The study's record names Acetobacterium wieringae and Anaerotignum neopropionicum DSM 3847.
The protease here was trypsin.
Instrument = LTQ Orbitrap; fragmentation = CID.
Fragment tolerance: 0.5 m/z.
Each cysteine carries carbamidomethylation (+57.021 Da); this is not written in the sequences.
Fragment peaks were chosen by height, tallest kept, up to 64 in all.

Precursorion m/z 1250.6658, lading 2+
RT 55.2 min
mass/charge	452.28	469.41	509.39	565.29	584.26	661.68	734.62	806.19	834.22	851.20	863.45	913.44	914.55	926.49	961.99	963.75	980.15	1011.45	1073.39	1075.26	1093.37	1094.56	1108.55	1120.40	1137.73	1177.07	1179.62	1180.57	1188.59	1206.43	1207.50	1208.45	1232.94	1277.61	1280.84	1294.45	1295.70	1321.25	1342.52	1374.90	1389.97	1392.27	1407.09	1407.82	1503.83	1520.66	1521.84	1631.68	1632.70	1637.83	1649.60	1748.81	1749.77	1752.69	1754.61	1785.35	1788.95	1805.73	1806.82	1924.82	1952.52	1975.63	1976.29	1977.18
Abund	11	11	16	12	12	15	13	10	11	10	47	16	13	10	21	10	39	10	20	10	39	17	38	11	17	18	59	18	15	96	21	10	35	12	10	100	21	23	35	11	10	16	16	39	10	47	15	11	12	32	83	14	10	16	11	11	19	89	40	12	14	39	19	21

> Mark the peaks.
863.45: y8
1108.55: y10
1179.62: y11
1294.45: y12
1407.82: y13
1520.66: y14
1649.60: y15
1748.81: y16
1805.73: y17
1975.63: y19
1073.39: y21^2
1137.73: y22^2
1093.37: b11
1206.43: b12
1637.83: b16
1752.69: b17
1631.68: y15-18
1632.70: y15-17
565.29: b6-17
1188.59: b12-18
1094.56: b11+i
1180.57: y11+i
1207.50: b12+i
1521.84: y14+i
1749.77: y16+i
1806.82: y17+i

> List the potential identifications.
1. IIQGLGLGVEILDANMDSLTGNEK 90%

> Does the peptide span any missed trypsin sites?
No site was missed.

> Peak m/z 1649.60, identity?
m/z 1649.60 is y15: the last 15 residues (EILDANMDSLTGNEK), charge 1+.